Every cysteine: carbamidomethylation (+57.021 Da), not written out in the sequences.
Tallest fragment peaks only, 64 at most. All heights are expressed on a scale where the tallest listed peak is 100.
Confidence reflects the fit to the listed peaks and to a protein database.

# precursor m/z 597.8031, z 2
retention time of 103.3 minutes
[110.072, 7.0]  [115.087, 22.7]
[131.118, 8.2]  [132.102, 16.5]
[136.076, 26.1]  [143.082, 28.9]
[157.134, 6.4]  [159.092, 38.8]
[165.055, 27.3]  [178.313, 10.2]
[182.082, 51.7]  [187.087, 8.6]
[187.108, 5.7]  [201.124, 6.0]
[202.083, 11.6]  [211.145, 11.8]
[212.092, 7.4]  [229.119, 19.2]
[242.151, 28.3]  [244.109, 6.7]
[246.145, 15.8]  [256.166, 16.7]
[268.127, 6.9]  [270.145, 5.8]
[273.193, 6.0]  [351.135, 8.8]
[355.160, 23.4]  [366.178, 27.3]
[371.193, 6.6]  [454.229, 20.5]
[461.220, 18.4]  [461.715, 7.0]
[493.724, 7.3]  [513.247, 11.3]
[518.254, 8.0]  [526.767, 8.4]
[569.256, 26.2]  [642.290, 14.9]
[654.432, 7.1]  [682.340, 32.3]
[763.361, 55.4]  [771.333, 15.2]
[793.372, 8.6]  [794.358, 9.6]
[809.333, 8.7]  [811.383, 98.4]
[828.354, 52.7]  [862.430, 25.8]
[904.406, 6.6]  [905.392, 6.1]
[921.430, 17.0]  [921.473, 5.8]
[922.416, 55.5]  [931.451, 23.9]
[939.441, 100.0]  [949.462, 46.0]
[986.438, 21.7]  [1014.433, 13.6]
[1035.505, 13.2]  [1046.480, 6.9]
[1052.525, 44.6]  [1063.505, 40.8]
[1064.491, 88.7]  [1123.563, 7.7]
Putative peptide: AALQELDVSNL and a sodium ion in place of a proton (+21.982 Da), position not fixed by the fragments (90%)
Taxon: Homo sapiens
Identified fragments:
- y1 +L, 132.102
- y2 +N, 246.145
- y5 +D[+21.9819]VS, 569.256
- y6 +L, 682.340
- y7 +E, 811.383
- y8 +Q, 939.441
- y9 +L, 1052.525
- y10 +A, 1123.563
- b2 +AA, 143.082
- b3 +L, 256.166
- b7, 763.361
- b8 +V, 862.430
- b9 +S, 949.462
- b10 +N, 1063.505
- y2-NH3, 229.119
- y7-H2O, 793.372
- y7-NH3, 794.358
- y8-H2O, 921.430
- y8-NH3, 922.416
- y9-NH3, 1035.505
- b9-H2O, 931.451
- b10-NH3, 1046.480
- a2, 115.087
- a9, 921.473
- internal VS, 187.108
- internal SN, 202.083
- internal LQ, 242.151
- internal LQE, 371.193

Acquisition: The sample under study is from Homo sapiens. Conditions of this sample: method: Orbitrap Fusion Lumos, chymotrypsin digest, EThcD. Proteins were subjected to digestion with chymotrypsin. The fragments were produced by HCD.